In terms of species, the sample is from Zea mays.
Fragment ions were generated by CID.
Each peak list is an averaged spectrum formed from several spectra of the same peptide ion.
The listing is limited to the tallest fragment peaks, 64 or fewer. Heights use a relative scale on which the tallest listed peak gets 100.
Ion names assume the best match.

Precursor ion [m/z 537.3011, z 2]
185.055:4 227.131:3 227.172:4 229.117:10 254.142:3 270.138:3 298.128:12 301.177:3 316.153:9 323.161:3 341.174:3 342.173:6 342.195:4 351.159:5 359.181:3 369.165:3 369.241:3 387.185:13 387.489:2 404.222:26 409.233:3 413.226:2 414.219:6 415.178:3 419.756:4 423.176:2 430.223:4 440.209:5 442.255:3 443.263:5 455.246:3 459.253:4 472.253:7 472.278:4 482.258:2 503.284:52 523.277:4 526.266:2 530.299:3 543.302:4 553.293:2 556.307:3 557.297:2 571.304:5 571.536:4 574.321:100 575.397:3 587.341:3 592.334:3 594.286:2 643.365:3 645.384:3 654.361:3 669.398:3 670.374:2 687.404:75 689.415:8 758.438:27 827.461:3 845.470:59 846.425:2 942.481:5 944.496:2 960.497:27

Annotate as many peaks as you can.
[(229.117, "b2+"), (298.128, "b3-H2O+"), (316.153, "b3+"), (369.165, "b4-H2O+"), (387.185, "b4+"), (404.222, "y4+"), (472.253, "y10-NH3++"), (482.258, "b5-H2O+"), (503.284, "y5+"), (543.302, "a6+"), (553.293, "b6-H2O+"), (556.307, "y6-H2O+"), (557.297, "y6-NH3+"), (571.304, "b6+"), (574.321, "y6+"), (669.398, "y7-H2O+"), (670.374, "b7+"), (687.404, "y7+"), (758.438, "y8+"), (827.461, "y9-H2O+"), (845.470, "y9+"), (942.481, "y10-H2O+"), (960.497, "y10+")]

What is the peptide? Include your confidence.
LDSALAVATGR
Probability: 99%

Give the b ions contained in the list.
b2, b3, b4, b6 and b7.

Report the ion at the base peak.
The peak at m/z 574.321 is the ion y6+, which here means the last 6 residues (AVATGR), charge 1+.

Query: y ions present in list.
y4, y5, y6, y7, y8, y9 and y10.

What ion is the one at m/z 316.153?
The peak at m/z 316.153 comes from b3+, that is, the first 3 residues (LDS), charge 1+.